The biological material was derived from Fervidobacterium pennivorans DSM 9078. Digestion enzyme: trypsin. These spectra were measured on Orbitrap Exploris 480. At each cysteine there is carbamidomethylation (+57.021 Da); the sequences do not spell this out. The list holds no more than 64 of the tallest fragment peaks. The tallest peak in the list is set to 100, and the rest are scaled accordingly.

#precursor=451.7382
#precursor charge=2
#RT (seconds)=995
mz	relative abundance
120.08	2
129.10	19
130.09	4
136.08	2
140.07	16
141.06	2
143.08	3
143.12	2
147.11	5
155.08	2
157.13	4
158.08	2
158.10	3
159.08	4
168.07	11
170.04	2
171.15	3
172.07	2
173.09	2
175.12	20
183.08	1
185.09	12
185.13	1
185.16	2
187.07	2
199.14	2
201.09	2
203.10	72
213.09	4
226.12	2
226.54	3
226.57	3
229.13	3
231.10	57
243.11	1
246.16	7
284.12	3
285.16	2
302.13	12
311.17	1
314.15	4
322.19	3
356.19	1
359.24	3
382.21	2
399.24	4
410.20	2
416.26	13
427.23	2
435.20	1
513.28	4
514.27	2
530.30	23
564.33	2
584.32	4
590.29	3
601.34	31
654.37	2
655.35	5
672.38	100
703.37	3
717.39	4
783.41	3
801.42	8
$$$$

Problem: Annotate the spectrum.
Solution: y1+ +R = 175.12, y2+ +A = 246.16, y3+ +I = 359.24, y4+ +G = 416.26, y5+ +N = 530.30, y6+ +A = 601.34, y7+ +A = 672.38, y8+ +E = 801.42, b2+ +TE = 231.10, b3+ +A = 302.13, y2-NH3+ = 229.13, y4-NH3+ = 399.24, y5-NH3+ = 513.28, y6-NH3+ = 584.32, y7-NH3+ = 655.35, y8-H2O+ = 783.41, b2-H2O+ = 213.09, b3-H2O+ = 284.12, a2+ = 203.10, AA internal = 143.08, IA-CO internal = 157.13, NG internal = 172.07, EA-CO internal = 173.09, EA-H2O internal = 183.08, IA internal = 185.13, EA internal = 201.09, ANG internal = 243.11, AANG internal = 314.15, ANGI internal = 356.19

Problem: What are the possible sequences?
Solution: TEAANGIAR
Confidence: high, 99%
Other candidates: none in contention

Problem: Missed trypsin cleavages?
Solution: None.

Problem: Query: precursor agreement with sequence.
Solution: Theoretical m/z 451.7381; mass error +0.1 ppm.

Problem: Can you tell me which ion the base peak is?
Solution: The ion y7+ accounts for m/z 672.38: the last 7 residues (AANGIAR), charge 1+.

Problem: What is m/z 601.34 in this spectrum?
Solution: m/z 601.34, ion y6+, the last 6 residues (ANGIAR), charge 1+.